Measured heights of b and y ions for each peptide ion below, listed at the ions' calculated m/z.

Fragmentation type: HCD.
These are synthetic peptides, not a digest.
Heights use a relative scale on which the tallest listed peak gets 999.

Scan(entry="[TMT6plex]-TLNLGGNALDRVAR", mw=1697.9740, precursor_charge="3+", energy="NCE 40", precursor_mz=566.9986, ions={175.119: (539, "y1+"), 246.156: (100, "y2+"), 251.166: (579, "y4++"), 308.680: (20, "y5++"), 331.218: (300, "b1+"), 345.224: (230, "y3+"), 365.222: (40, "y6++"), 400.741: (40, "y7++"), 444.302: (340, "b2+"), 457.762: (30, "y8++"), 486.273: (60, "y9++"), 501.326: (160, "y4+"), 514.783: (90, "y10++"), 558.345: (999, "b3+"), 571.325: (90, "y11++"), 616.353: (20, "y5+"), 628.347: (120, "y12++"), 671.429: (170, "b4+"), 677.886: (140, "b11++"), 684.889: (160, "y13++"), 727.420: (70, "b12++"), 728.450: (130, "b5+"), 762.938: (130, "b13++"), 785.472: (220, "b6+"), 800.474: (20, "y7+"), 899.515: (160, "b7+"), 970.552: (80, "b8+"), 971.538: (40, "y9+"), 1028.560: (60, "y10+"), 1083.636: (20, "b9+"), 1141.644: (20, "y11+"), 1198.663: (70, "b10+"), 1255.687: (10, "y12+"), 1368.771: (20, "y13+")})

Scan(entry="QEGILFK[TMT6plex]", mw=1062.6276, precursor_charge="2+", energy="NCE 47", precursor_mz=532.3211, ions={258.108: (180, "b2+"), 315.130: (200, "b3+"), 376.276: (999, "y1+"), 523.344: (729, "y2+"), 636.428: (320, "y3+"), 806.534: (40, "y5+")})

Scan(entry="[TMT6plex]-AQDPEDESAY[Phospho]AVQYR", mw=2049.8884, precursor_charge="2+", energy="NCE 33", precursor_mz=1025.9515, ions={175.119: (80, "y1+"), 301.207: (120, "b1+"), 338.182: (60, "y2+"), 429.266: (120, "b2+"), 466.241: (50, "y3+"), 544.293: (999, "b3+"), 565.309: (20, "y4+"), 636.346: (30, "y5+"), 770.388: (40, "b5+"), 879.376: (20, "y6+"), 885.415: (160, "b6+"), 950.413: (20, "y7+"), 1014.458: (50, "b7+"), 1037.445: (60, "y8+"), 1101.490: (20, "b8+"), 1166.488: (90, "y9+"), 1172.527: (20, "b9+"), 1281.515: (30, "y10+"), 1415.557: (20, "b10+"), 1486.594: (20, "b11+"), 1507.610: (320, "y12+"), 1585.662: (20, "b12+"), 1622.637: (20, "y13+")})

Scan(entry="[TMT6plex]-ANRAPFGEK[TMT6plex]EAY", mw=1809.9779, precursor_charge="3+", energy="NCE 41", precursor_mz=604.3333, ions={182.081: (224, "y1+"), 253.118: (122, "y2+"), 286.179: (734, "b3++"), 301.207: (510, "b1+"), 321.698: (143, "b4++"), 415.250: (347, "b2+"), 443.758: (82, "b6++"), 472.269: (102, "b7++"), 536.790: (428, "b8++"), 571.351: (204, "b3+"), 585.306: (122, "y8++"), 642.388: (82, "b4+"), 739.419: (489, "y4+"), 755.896: (102, "y11++"), 779.941: (82, "b10++"), 868.461: (184, "y5+"), 925.483: (958, "y6+"), 943.531: (122, "b7+"), 1072.551: (999, "y7+"), 1169.604: (673, "y8+"), 1240.641: (245, "y9+")})

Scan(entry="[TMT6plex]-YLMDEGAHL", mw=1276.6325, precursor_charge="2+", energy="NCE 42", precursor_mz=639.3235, ions={132.102: (10, "y1+"), 269.161: (799, "y2+"), 340.198: (40, "y3+"), 393.234: (619, "b1+"), 397.219: (60, "y4+"), 506.318: (549, "b2+"), 526.262: (30, "y5+"), 637.358: (300, "b3+"), 752.385: (999, "b4+"), 881.428: (380, "b5+"), 938.449: (859, "b6+"), 1009.486: (210, "b7+")})

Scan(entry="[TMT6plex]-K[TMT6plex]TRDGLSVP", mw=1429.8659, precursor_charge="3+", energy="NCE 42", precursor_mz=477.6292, ions={116.071: (999, "y1+"), 215.139: (30, "y2+"), 294.218: (40, "b1++"), 344.742: (20, "b2++"), 422.792: (60, "b3++"), 480.306: (130, "b4++"), 508.816: (140, "b5++"), 565.358: (160, "b6++"), 608.874: (280, "b7++"), 1016.625: (20, "b5+")})

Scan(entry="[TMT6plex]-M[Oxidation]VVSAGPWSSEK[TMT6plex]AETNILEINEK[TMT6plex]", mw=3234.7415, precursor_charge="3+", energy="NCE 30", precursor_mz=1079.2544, ions={376.276: (500, "y1+"), 377.206: (250, "b1+"), 476.274: (250, "b2+"), 575.342: (250, "b3+"), 619.361: (500, "y3+"), 732.445: (500, "y4+"), 861.488: (250, "y5+"), 930.546: (500, "y12++"), 967.508: (250, "b14++"), 974.572: (500, "y6+"), 1073.565: (999, "b8+"), 1223.665: (250, "y17++"), 1252.176: (500, "y18++"), 1252.659: (749, "b19++"), 1287.694: (250, "y19++"), 1302.747: (250, "y9+"), 1331.210: (500, "y20++"), 1380.745: (500, "y21++"), 1430.744: (500, "b22++"), 1502.826: (250, "y11+")})

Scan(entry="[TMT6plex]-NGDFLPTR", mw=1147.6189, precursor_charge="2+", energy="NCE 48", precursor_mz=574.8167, ions={175.119: (629, "y1+"), 276.167: (30, "y2+"), 344.213: (100, "b1+"), 373.219: (190, "y3+"), 401.235: (100, "b2+"), 486.303: (50, "y4+"), 516.262: (999, "b3+"), 633.372: (180, "y5+"), 663.330: (230, "b4+"), 776.414: (40, "b5+"), 805.420: (10, "y7+")})

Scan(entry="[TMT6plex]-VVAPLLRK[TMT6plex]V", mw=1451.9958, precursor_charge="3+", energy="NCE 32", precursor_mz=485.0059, ions={316.226: (50, "y3++"), 329.239: (230, "b1+"), 372.768: (20, "y4++"), 428.307: (160, "b2+"), 429.310: (40, "y5++"), 475.344: (460, "y2+"), 477.837: (110, "y6++"), 489.837: (200, "b7++"), 499.344: (999, "b3+"), 513.355: (240, "y7++"), 562.889: (689, "y8++"), 596.397: (30, "b4+"), 631.445: (20, "y3+"), 709.481: (400, "b5+"), 822.565: (50, "b6+"), 954.666: (30, "y6+")})

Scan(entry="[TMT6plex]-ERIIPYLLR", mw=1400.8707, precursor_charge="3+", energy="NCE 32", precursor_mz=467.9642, ions={175.119: (340, "y1+"), 258.161: (300, "b2++"), 288.203: (30, "y2+"), 314.703: (70, "b3++"), 331.205: (140, "y5++"), 359.213: (40, "b1+"), 371.245: (140, "b4++"), 401.287: (80, "y3+"), 419.771: (70, "b5++"), 501.303: (490, "b6++"), 515.314: (20, "b2+"), 522.340: (80, "y8++"), 557.845: (569, "b7++"), 564.350: (180, "y4+"), 614.387: (230, "b8++"), 628.398: (10, "b3+"), 661.403: (999, "y5+"), 741.482: (30, "b4+"), 774.487: (130, "y6+"), 887.571: (120, "y7+"), 1001.598: (120, "b6+"), 1114.682: (80, "b7+")})

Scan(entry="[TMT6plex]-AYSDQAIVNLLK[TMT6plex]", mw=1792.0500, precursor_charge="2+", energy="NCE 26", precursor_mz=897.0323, ions={301.207: (360, "b1+"), 376.276: (769, "y1+"), 464.271: (270, "b2+"), 489.360: (340, "y2+"), 551.303: (130, "b3+"), 602.444: (180, "y3+"), 666.330: (999, "b4+"), 716.487: (470, "y4+"), 746.932: (20, "y11++"), 794.388: (210, "b5+"), 815.555: (470, "y5+"), 865.425: (350, "b6+"), 928.639: (250, "y6+"), 978.509: (430, "b7+"), 999.676: (170, "y7+"), 1077.578: (320, "b8+"), 1127.735: (589, "y8+"), 1191.621: (120, "b9+"), 1242.762: (70, "y9+"), 1304.705: (170, "b10+"), 1329.794: (160, "y10+"), 1417.789: (250, "b11+"), 1492.857: (150, "y11+")})

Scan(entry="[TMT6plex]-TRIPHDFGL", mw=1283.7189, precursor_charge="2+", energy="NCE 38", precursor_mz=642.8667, ions={189.123: (20, "y2+"), 331.218: (10, "b1+"), 417.761: (120, "b5++"), 475.274: (999, "b6++"), 487.319: (90, "b2+"), 548.809: (90, "b7++"), 577.319: (110, "b8++"), 588.278: (30, "y5+"), 600.403: (30, "b3+"), 685.330: (70, "y6+"), 697.456: (10, "b4+"), 834.515: (10, "b5+"), 949.542: (20, "b6+")})